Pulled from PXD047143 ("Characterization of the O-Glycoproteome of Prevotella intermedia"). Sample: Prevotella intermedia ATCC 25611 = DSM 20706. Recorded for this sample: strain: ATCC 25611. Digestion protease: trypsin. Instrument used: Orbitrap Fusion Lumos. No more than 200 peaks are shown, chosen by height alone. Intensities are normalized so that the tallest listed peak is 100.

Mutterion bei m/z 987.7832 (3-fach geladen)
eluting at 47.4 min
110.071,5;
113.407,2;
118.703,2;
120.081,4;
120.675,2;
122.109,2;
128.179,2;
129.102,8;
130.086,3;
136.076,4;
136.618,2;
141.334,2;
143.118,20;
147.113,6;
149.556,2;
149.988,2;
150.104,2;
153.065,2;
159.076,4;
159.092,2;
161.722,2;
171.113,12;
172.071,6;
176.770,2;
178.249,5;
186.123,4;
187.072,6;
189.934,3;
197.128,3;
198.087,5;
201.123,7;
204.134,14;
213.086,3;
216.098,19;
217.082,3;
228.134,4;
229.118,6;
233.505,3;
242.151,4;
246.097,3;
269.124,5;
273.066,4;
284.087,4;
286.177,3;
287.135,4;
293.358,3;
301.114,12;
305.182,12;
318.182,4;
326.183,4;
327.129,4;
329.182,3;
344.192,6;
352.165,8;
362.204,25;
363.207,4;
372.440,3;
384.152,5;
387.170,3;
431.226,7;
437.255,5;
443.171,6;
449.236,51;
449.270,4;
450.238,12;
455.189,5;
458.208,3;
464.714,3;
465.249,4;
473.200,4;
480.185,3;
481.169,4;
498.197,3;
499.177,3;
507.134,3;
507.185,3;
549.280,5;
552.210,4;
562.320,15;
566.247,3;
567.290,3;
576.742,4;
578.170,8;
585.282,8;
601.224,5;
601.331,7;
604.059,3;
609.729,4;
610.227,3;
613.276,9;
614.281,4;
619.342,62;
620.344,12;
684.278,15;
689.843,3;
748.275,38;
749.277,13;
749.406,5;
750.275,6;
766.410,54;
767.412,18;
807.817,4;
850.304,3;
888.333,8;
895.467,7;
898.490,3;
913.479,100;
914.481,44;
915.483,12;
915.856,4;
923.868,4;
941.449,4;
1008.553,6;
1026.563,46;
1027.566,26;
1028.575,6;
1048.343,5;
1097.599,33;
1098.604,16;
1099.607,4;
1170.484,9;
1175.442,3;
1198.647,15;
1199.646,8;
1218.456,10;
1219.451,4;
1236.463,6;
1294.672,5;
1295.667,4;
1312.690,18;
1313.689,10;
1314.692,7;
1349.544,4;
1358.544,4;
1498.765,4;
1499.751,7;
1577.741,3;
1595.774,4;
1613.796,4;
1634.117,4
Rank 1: GIASMHC[Trioxidation]SANTDLNGENTAIFFGLSGTGK (0.85)
PTMs: trioxidation on C7; Chemical formula: C123H193N35O46S2; Theoretical neutral mass: 2960.3280 Da; Cleavages seen: 20 of 28; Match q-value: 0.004; Taxon: Prevotella intermedia; Observed mass: 2960.328 Da
Fragment ions:
  913.479 y9+
  619.342 y7+
  766.410 y8+
  449.236 y5+
  1026.563 y10+
  914.481 y9+ isotope
  748.275 b7+
  1097.599 y11+
  1027.566 y10+ isotope
  362.204 y4+
  143.118 a2+
  216.098 NT internal
  1312.690 y13+
  767.412 y8+ isotope
  1098.604 y11+ isotope
  1198.647 y12+
  562.320 y6+
  204.134 y2+
  749.277 b7+ isotope
  620.344 y7+ isotope
  915.483 y9+ 2nd isotope
  450.238 y5+ isotope
  301.114 NGE internal
  305.182 y3+
  171.113 b2+
  1313.689 y13+ isotope
  1218.456 b12-H2O+
  352.165 FFG internal
  1199.646 y12+ isotope
  129.102 y1-H2O+
  888.333 b9-H2O+
  895.467 y9-H2O+
  431.226 y5-H2O+
  1314.692 y13+ 2nd isotope
  601.331 y7-H2O+
  201.123 LS internal
  750.275 b7+ 2nd isotope
  229.118 DL internal
  344.192 y4-H2O+
  172.071 NG internal
  1236.463 b12+
  187.072 GE internal
  1028.575 y10+ 2nd isotope
  147.113 y1+
  1008.553 y10-H2O+
  110.071 immonium H
  1294.672 y13-H2O+
  269.124 ANT-H2O internal
  198.087 NT-H2O internal
  1498.765 y15+
  1595.774 y16-NH3+
  609.729 b12-H2O++
  552.210 b11-H2O++
  287.135 ANT internal
  1295.667 y13-H2O+ isotope
  228.134 LN internal
  1349.544 b13+
  159.076 AS internal
  1219.451 b12-H2O+ isotope
  923.868 b18-H2O++
  120.081 immonium F
  242.151 b3+
  1099.607 y11+ 2nd isotope
  318.182 FGL internal
  186.123 y2-H2O+
  363.207 y4+ isotope
  465.249 IFFG internal
  507.134 SMHC[Trioxidation] internal
  286.177 TAI internal
  610.227 b12-H2O++ isotope
  130.086 y1-NH3+
  217.082 TD internal
  329.182 b4+